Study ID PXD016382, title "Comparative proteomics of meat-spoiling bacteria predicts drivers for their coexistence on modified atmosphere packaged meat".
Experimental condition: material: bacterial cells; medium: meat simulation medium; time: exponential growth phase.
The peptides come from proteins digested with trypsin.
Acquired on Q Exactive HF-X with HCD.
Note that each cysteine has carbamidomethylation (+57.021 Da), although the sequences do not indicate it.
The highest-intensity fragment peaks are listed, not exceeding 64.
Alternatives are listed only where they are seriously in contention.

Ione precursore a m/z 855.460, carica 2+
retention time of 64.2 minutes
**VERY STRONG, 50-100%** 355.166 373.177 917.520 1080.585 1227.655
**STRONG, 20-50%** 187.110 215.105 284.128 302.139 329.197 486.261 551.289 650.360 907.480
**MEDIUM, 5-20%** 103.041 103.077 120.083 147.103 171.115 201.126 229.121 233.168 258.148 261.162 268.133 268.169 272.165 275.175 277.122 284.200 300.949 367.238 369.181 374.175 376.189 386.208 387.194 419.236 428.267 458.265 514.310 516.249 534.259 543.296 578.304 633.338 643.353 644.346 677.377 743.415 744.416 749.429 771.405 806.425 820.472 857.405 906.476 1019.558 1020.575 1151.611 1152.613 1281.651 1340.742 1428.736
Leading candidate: VAIFEMLYVTDVPGR [90%]
Modifications: none | Calculated monoisotopic mass: 1708.8858 Da | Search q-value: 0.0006 | Organism: Carnobacterium maltaromaticum | Observed mass: 1708.905 Da | Residues the ladder does not order: V1-A2, F4-M6, P13-R15
Assignments: 120.083 (immonium F), 171.115 (b2), 284.200 (b3), 329.197 (y3), 428.267 (y4), 543.296 (y5), 644.346 (y6), 743.415 (y7), 906.476 (y8), 1019.558 (y9)